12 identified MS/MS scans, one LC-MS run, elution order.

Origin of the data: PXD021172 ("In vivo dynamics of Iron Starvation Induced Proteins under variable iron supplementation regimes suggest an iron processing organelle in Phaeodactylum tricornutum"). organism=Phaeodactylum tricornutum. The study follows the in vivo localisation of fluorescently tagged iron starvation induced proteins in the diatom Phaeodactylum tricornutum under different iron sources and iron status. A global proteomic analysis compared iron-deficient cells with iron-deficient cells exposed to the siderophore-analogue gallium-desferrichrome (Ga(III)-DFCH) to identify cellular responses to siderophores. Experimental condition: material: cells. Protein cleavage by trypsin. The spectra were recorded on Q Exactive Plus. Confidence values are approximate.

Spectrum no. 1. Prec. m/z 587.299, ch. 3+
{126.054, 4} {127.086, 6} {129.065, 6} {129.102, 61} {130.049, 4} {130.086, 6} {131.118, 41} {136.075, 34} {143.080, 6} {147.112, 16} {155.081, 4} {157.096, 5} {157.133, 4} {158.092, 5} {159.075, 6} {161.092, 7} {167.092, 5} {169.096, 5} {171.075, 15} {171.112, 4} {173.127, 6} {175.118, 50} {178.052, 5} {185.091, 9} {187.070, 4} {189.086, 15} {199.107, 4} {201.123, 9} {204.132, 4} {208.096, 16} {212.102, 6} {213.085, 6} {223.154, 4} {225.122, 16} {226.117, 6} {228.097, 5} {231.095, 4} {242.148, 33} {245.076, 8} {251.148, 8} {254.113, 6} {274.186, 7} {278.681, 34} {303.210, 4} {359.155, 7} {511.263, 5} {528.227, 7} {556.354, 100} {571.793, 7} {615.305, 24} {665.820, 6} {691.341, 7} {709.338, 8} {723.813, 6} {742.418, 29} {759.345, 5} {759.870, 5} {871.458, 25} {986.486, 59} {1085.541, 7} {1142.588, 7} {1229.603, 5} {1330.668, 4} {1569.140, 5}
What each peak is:
127.086	int PG-CO
129.102	int GV-CO
155.081	int PG
157.096	int GV
158.092	y1-NH3
159.075	int EG-CO
161.092	int TS-CO
171.075	int TS-H2O
175.118	y1
187.070	int EG
189.086	int TS
225.122	b2-NH3
242.148	b2
245.076	int DE
274.186	y2
278.681	y5(2+)
359.155	int SGVD
556.354	y5
571.793	y11(2+)
615.305	y12(2+)
709.338	y14(2+)
742.418	y7
759.870	y15(2+)
871.458	y8
986.486	y9
1085.541	y10
1142.588	y11
1229.603	y12
1330.668	y13
Suggested sequence: LQTSTSGVDEGEPGKVR, probability 0.99

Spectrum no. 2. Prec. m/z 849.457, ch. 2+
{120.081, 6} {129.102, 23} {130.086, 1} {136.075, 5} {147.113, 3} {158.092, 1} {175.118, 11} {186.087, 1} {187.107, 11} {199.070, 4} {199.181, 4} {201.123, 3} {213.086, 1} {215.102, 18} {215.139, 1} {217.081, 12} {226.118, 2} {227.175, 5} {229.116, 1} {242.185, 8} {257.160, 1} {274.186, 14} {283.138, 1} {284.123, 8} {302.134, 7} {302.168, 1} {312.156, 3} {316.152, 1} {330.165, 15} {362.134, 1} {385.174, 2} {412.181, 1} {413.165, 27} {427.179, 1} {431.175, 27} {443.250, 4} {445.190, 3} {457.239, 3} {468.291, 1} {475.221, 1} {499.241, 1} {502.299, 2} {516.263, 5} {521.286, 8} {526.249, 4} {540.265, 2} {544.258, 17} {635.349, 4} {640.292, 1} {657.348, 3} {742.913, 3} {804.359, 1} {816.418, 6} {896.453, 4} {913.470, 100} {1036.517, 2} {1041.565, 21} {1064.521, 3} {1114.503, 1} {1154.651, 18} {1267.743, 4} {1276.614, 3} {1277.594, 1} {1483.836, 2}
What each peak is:
158.092	y1-NH3
175.118	y1
186.087	int GQ
187.107	a2
199.070	int SE-H2O
199.181	int IL-CO
201.123	int EV-CO
215.102	b2
217.081	int SE
227.175	int IL
229.116	int EV
242.185	int LK
257.160	y2-NH3
274.186	y2
283.138	int PGQ
284.123	b3-H2O
302.134	b3
312.156	int SEI-H2O
316.152	int VSE
330.165	int SEI
412.181	int PGQE
413.165	b4-H2O
431.175	b4
443.250	int SEIL
457.239	y8(2+)
502.299	y4
516.263	a5
521.286	y9(2+)
526.249	b5-H2O
544.258	b5
640.292	int PGQEVE
657.348	b6
816.418	y7
896.453	y8-NH3
913.470	y8
1041.565	y9
1154.651	y10
1267.743	y11
Suggested sequence: DVSEILKPGQEVEVR, probability 0.99

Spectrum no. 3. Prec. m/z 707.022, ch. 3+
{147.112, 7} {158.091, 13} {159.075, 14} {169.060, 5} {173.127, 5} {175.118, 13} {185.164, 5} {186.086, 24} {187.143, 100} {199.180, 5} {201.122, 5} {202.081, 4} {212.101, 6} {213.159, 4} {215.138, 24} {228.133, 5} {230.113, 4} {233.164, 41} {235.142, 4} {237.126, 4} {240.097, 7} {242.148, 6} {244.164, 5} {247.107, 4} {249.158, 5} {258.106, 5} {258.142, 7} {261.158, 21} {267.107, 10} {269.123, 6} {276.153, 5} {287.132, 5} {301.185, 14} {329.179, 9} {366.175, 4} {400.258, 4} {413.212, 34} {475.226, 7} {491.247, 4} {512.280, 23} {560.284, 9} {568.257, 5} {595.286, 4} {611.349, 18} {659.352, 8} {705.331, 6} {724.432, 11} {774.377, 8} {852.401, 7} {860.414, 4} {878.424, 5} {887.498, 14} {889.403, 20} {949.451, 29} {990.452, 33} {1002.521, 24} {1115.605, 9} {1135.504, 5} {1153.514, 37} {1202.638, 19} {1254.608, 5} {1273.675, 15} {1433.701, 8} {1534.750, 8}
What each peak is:
147.112	y1
158.091	int NA-CO
159.075	int AS
173.127	int SI-CO
185.164	int LV-CO
186.086	int NA
187.143	a2
201.122	int SI
212.101	int QT-H2O
213.159	int LV
215.138	b2
228.133	int LN
230.113	int QT
258.142	y2-H2O
267.107	int HE
269.123	int GQT-H2O
276.153	y2
287.132	int GQT
301.185	a3
329.179	b3
366.175	int VHE
413.212	y3
491.247	int DYLV
512.280	y4
611.349	y5
724.432	y6
860.414	y15(2+)
887.498	y7
1002.521	y8
1115.605	y9
1202.638	y10
1273.675	y11
1433.701	y12
1534.750	y13
Suggested sequence: TLNAGQTC[Carbamidomethyl]ASIDYLVVHEK, probability 0.99

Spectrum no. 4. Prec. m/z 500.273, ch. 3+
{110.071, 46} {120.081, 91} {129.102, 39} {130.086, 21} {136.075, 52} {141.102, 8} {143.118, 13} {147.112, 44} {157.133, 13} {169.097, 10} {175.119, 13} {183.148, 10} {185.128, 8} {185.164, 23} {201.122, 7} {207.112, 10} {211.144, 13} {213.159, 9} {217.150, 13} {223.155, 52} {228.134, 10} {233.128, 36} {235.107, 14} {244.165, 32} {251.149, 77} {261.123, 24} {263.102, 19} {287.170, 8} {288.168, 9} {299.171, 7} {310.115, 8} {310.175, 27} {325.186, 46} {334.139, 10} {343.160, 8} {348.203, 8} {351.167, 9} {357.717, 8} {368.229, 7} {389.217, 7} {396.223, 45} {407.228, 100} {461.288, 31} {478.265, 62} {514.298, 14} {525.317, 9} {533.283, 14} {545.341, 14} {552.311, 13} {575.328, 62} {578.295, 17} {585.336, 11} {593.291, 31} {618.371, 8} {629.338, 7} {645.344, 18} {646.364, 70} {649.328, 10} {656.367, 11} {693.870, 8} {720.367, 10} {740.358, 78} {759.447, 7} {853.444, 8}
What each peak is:
110.071	imm. H
120.081	imm. F
129.102	y1-H2O
130.086	y1-NH3
136.075	imm. Y
141.102	int AP-CO
147.112	y1
157.133	int AI-CO
169.097	int AP
183.148	int IP-CO
185.128	int AI
211.144	int IP
223.155	a2
228.134	int LN
233.128	int PY-CO
235.107	int FD-CO
251.149	b2
261.123	int PY
263.102	int FD
288.168	b5(2+)
299.171	int LNA
310.175	y2
325.186	int PLN
334.139	int FDA
348.203	b3
389.217	y3-H2O
396.223	int PLNA
407.228	y3
461.288	b4
478.265	y4
575.328	b5
593.291	y5
618.371	a6
629.338	b6-NH3
646.364	b6
740.358	y6
759.447	b7
853.444	y7
Suggested sequence: HIPLNAIFDAPYK, probability 0.99

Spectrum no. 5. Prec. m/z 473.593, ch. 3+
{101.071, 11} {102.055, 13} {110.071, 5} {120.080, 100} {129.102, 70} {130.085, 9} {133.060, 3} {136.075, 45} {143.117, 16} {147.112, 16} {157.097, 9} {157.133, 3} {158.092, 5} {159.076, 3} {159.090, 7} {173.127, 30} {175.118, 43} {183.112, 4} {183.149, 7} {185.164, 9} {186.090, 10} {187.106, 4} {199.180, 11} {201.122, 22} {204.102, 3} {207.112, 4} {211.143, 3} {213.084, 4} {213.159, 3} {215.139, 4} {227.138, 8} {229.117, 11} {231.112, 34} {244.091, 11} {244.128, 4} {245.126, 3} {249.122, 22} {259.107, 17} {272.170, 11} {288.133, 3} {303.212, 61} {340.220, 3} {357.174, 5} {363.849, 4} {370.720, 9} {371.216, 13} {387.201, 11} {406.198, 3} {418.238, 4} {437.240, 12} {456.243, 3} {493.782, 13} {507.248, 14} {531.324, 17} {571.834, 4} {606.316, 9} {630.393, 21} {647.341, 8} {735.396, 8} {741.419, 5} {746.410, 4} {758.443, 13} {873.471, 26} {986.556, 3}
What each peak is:
101.071	imm. Q
102.055	a1
120.080	imm. F
129.102	int GV-CO
157.097	int GV
158.092	y1-NH3
175.118	y1
185.164	int VI-CO
201.122	int ID-CO
213.159	int VI
229.117	int ID
244.091	int DQ
244.128	int DK
249.122	a2
259.107	b2-H2O
303.212	y2
357.174	int IDQ
370.720	y6-H2O(2+)
371.216	y6-NH3(2+)
418.238	y3
437.240	y7(2+)
456.243	int VIDQ
493.782	y8(2+)
531.324	y4
630.393	y5
741.419	y6-NH3
758.443	y6
873.471	y7
986.556	y8
Suggested sequence: EFGVIDQVLDKR, probability 0.99

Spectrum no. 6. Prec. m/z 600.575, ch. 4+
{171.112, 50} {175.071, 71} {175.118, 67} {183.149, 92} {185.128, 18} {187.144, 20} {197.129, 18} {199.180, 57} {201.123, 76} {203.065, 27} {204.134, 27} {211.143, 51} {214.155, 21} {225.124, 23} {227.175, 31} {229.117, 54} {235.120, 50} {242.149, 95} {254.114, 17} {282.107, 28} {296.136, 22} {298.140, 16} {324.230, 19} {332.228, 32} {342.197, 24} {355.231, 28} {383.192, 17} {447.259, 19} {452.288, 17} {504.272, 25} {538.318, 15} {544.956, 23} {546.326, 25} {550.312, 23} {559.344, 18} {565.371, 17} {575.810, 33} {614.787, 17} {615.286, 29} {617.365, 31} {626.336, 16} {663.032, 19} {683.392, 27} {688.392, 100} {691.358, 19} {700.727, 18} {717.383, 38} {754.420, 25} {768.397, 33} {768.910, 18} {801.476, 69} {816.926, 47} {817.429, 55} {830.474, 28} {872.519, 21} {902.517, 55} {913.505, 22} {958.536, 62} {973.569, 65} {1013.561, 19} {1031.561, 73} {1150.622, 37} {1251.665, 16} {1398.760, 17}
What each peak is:
175.071	a2
203.065	b2
204.134	y2
282.107	b3-H2O
298.140	int PAE
324.230	int PLL
332.228	y3
342.197	y6(2+)
355.231	int LLQ
447.259	y4
452.288	int PLLQ
544.956	y15(3+)
546.326	y5
565.371	int PLLQL
575.810	y11(2+)
626.336	y12(2+)
663.032	y18(3+)
683.392	y6
691.358	y13-NH3(2+)
700.727	y19(3+)
754.420	y7
768.397	y14(2+)
816.926	y15(2+)
817.429	y15(2+) isotope
1150.622	y11
1251.665	y12
1398.760	y13
Suggested sequence: DSPLLQLPHFTPAEVAHVDKGK, probability 0.99
Probable co-eluting peptide: AVETLEDLALK, 2+, precursor 601.34. Ions: b2 171.112, y5 559.344, y6 688.392, y7 801.476, y8 902.517, y9 1031.561

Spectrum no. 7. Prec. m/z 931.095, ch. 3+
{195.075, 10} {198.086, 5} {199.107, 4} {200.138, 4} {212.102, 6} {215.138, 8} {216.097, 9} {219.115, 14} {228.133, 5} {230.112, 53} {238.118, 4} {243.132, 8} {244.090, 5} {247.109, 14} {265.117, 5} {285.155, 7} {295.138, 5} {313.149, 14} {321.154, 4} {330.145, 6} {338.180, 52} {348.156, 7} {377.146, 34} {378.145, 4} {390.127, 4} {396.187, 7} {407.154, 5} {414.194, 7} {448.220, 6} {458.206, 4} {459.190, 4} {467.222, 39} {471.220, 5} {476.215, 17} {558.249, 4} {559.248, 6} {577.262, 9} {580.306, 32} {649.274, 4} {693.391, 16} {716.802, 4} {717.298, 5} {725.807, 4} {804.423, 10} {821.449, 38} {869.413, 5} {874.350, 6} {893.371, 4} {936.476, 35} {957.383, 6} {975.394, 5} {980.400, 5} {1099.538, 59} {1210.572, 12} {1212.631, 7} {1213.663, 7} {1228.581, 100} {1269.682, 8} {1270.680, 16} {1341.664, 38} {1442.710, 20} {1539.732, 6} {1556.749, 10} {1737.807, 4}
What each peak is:
198.086	int TN-H2O
199.107	int PT
212.102	b2-H2O
215.138	int TI
216.097	int TN
219.115	int M[Oxidation]V-CO
230.112	b2
243.132	int IE
244.090	int DQ
247.109	int M[Oxidation]V
313.149	b3-CH4SO
321.154	y2-NH3
330.145	int M[Oxidation]VT-H2O
338.180	y2
348.156	int M[Oxidation]VT
377.146	b3
407.154	int YDQ
414.194	int PTNT
448.220	a4
458.206	b4-H2O
459.190	b4-NH3
467.222	y3
476.215	b4
559.248	b5-H2O
577.262	b5
580.306	y4
693.391	y5
804.423	y6-NH3
821.449	y6
869.413	y14-NH3(2+)
893.371	b8
936.476	y7
980.400	b9
1099.538	y8
1210.572	y9-H2O
1228.581	y9
1341.664	y10
1442.710	y11
1539.732	y12-NH3
1556.749	y12
Suggested sequence: TQM[Oxidation]VTSDNSGPTNTIEYDQLLEYR, probability 0.99

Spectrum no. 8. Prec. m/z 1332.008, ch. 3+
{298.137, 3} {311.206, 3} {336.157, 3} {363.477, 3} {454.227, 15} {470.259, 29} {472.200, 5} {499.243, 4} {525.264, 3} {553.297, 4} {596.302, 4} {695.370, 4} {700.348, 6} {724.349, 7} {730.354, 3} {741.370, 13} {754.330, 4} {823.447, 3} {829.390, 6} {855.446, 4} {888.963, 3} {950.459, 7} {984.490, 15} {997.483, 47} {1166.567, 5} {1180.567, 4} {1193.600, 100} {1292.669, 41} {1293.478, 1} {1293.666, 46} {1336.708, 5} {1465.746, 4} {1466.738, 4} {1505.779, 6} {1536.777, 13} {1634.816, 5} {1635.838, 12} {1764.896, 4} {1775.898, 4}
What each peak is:
298.137	int EAP
454.227	int PAAVD
470.259	y4
472.200	int VEEN
499.243	y9(2+)
525.264	int PAAVDA
553.297	int PVGVEA
700.348	y6
829.390	y7
855.446	b9
984.490	b10
997.483	y9
1193.600	y11
1292.669	y12
1293.666	y12 isotope
1336.708	b14
1465.746	b15
1466.738	b15 isotope
1505.779	y14
1536.777	b16
1634.816	y15
1775.898	b19
Suggested sequence: AATPESGKLEPVGVEAPAAVDAAVEENVVPVPAETEPEPK, probability 0.90

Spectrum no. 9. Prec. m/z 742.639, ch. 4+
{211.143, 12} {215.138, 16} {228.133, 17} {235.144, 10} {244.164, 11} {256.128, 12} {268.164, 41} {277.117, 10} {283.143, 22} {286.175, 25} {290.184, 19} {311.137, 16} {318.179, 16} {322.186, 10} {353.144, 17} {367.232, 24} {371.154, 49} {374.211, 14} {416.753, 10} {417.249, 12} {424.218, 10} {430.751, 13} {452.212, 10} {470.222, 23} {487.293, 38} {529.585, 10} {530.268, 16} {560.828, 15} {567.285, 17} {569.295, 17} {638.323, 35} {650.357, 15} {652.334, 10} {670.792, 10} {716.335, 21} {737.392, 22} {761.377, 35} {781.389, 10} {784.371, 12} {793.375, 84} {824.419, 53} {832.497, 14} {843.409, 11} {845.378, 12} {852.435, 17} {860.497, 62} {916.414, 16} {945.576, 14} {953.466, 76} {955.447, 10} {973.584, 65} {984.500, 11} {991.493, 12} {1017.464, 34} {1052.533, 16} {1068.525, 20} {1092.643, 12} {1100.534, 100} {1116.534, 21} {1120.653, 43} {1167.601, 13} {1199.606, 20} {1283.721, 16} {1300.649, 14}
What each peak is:
256.128	a3
371.154	int PGTD
374.211	b7(2+)
430.751	b8(2+)
470.222	int PGTDV
487.293	b9(2+)
530.268	y4
560.828	b10(2+)
569.295	int PGTDVV
650.357	b6
652.334	y6-CH4SO
716.335	y6
761.377	y15-CH4SO(2+)
784.371	y15-H2O(2+)
793.375	y15(2+)
832.497	a8
845.378	y7
860.497	b8
916.414	y8
953.466	y9-CH4SO
973.584	b9
1017.464	y9
1052.533	y10-CH4SO
1116.534	y10
1120.653	b10
1283.721	b11
Suggested sequence: EGPRPLPLLFYVPGTDVVTAEGEHM[Oxidation]VK, probability 0.99

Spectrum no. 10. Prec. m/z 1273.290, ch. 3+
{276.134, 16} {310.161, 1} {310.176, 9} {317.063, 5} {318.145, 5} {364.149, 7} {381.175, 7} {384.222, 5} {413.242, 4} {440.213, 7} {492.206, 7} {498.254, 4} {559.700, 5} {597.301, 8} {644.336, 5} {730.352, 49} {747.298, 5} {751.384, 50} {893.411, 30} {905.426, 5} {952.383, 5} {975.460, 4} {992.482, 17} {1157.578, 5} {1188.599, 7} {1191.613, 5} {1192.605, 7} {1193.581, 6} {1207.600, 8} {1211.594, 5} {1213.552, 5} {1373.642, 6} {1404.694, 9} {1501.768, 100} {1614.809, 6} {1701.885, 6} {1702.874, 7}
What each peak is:
276.134	int FQ
310.176	y2
364.149	b3
492.206	b4
730.352	y6
747.298	b8-NH3
751.384	y13(2+)
893.411	y7
952.383	b10
975.460	y8-NH3
992.482	y8
1188.599	y10-H2O
1404.694	y12
1501.768	y13
1701.885	y15
1702.874	y15 isotope
Suggested sequence: TDFQGGSASTLFDSVQSQLFSLPPTTIVYPAHDYK, probability 0.90

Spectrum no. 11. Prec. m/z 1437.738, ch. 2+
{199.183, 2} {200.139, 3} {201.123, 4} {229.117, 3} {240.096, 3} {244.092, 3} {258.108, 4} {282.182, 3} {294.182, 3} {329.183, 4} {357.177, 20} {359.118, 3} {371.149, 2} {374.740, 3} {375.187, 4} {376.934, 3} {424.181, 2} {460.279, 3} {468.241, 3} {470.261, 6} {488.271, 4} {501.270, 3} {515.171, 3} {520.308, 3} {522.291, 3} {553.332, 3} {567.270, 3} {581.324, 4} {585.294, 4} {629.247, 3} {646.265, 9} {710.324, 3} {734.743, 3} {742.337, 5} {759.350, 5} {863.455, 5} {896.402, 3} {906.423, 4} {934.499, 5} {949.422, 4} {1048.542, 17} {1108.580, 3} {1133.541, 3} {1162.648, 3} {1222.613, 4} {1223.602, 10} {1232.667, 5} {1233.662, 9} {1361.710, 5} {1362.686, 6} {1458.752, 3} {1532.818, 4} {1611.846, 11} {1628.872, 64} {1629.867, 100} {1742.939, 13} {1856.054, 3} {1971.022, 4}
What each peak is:
258.108	b3-H2O
294.182	y2
357.177	b4-H2O
359.118	int NED
375.187	b4
460.279	a5
470.261	b5-H2O
488.271	b5
522.291	y4
759.350	b8-NH3
863.455	y7
934.499	y8
1048.542	y9
1133.541	b11
1232.667	y11
1361.710	y12
1611.846	y15-NH3
1628.872	y15
1629.867	y15 isotope
Suggested sequence: STSVISSNEDLLPGIEAINANNLDLFK, probability 0.90

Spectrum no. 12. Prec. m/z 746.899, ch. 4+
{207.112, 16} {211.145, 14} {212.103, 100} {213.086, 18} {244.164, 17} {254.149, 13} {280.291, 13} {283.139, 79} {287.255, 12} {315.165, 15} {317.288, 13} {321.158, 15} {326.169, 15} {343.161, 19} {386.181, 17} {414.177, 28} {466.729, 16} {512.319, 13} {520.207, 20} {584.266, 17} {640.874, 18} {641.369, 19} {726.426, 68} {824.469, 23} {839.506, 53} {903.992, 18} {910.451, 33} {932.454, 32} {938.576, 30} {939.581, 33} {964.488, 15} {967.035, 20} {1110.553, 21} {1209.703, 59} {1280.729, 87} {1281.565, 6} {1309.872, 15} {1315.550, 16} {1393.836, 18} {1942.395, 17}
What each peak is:
283.139	int PNA
343.161	int VEN
640.874	y12(2+)
726.426	y6
839.506	y7
903.992	y17(2+)
932.454	b9
938.576	y8
939.581	y8 isotope
1209.703	y11
1280.729	y12
1393.836	y13
Suggested sequence: IAVENYGNAVFPNAMIAGDVVITHLLSR, probability 0.90